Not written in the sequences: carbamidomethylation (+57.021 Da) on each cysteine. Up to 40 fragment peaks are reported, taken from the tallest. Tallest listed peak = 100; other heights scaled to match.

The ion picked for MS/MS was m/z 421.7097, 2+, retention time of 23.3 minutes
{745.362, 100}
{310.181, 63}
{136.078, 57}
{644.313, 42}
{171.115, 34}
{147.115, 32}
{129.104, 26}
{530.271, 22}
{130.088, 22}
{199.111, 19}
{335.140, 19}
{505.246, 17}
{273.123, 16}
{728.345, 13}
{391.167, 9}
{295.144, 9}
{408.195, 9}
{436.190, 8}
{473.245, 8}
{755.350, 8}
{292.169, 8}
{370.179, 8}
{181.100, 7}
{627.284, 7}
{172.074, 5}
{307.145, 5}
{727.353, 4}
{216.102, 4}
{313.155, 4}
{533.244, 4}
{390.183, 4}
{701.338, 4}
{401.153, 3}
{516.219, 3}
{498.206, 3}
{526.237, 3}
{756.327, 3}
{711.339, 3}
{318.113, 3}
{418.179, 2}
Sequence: PTNGYYK
Certainty: very strong
Not ruled out: none
Modifications: none | Mass error: +9.3 ppm | Explained intensity: 89% | Bond coverage: 6 of 6 | From protein: Kin of IRRE-like protein 2 (KIRREL2, Q6UWL6) | Residues: 599-605 | Neutral mass: 841.405 Da
Fragment annotation: 147.12 = y1 +K, 310.18 = y2 +Y, 473.25 = y3 +Y, 530.27 = y4 +G, 644.31 = y5 +N, 745.36 = y6 +T, 199.11 = b2 +PT, 313.16 = b3 +N, 370.18 = b4 +G, 533.24 = b5 +Y, 129.10 = y1-H2O, 130.09 = y1-NH3, 292.17 = y2-H2O, 627.28 = y5-NH3, 727.35 = y6-H2O, 181.10 = b2-H2O, 295.14 = b3-H2O, 516.22 = b5-NH3, 171.12 = a2, 505.25 = a5, 172.07 = internal NG, 216.10 = internal TN, 273.12 = internal TNG, 335.14 = internal NGY, 436.19 = internal TNGY, 498.21 = internal NGYY, 136.08 = Y immonium

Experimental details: The sample was obtained from Homo sapiens. MS2 fragmentation method: HCD.